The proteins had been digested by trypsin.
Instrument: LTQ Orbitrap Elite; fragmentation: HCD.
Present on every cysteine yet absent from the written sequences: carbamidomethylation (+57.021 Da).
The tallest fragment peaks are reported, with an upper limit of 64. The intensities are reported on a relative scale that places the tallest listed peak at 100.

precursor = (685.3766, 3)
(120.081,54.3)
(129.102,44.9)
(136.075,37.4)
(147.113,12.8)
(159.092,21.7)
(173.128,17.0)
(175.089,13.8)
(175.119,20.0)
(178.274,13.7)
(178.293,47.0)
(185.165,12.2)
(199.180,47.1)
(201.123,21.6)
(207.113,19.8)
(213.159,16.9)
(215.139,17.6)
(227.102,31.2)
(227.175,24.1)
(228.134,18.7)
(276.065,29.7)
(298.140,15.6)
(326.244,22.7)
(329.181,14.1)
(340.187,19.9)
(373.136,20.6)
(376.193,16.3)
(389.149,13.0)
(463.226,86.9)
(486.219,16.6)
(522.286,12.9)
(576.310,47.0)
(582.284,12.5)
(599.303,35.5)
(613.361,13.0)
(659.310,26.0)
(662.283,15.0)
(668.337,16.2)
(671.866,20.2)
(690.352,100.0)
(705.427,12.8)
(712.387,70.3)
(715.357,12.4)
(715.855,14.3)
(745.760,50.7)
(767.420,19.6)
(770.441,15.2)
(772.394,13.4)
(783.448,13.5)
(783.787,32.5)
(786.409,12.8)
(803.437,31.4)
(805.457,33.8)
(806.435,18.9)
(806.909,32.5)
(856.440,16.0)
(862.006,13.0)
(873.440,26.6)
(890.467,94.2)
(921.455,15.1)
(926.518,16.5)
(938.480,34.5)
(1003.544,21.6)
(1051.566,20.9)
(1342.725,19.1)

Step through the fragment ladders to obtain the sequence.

Converting the precursor at m/z 685.3766 (3+) to neutral mass gives 2053.108 Da.

From a start of water plus a proton (19.018), the y ions read from the C-terminal end:
y1 175.119: +156.101 = R
y3 376.193: +201.074 = a gap consistent with N + S
y4 463.226: +87.033 = S
y5 576.310: +113.084 = L/I
y6 690.352: +114.042 = N
y7 803.437: +113.085 = L/I
y8 890.467: +87.030 = S
y9 1003.544: +113.077 = L/I
y 1342.725: +339.181 = residues not identified by this step
From the last y ion to the whole peptide (MH+): 711.39 = residues not identified by this step

Here is the b series, read from the N-terminus and starting from a proton (1.007):
b2 227.175: +226.168 = tentatively L/I + L/I
b 599.303: +372.128 = residues not identified by this step
b 712.387: +113.084 = L/I
b 938.480: +226.093 = a gap consistent with E + P
b 1051.566: +113.086 = L/I

The steps fix <gap 226.168><gap 372.128>L<gap 226.093>LLSLNLS<gap 201.074>R, where a mass stands for residues that they leave open. Each L may be isoleucine.

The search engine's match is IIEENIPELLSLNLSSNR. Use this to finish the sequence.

226.168 = II (calculated 226.168)
372.128 = EEN (calculated 372.128)
226.093 = PE (calculated 226.095)
201.074 = SN (calculated 201.075)
The whole peptide comes to 2053.106 Da, against 2053.108 measured.

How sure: confident, 99%
Annotated peaks: 175.119 y1, 376.193 y3, 463.226 y4, 576.310 y5, 690.352 y6, 803.437 y7, 890.467 y8, 1003.544 y9, 1342.725 y12, 671.866 y12^2+, 227.175 b2, 599.303 b5, 712.387 b6, 938.480 b8, 1051.566 b9, 786.409 y7-17, 873.440 y8-17, 921.455 b8-17, 199.180 a2, 173.128 internal-LS-28, 201.123 internal-LS, 227.102 internal-PE, 228.134 internal-NI, 340.187 internal-IPE, 373.136 internal-EEN, 486.219 internal-IEEN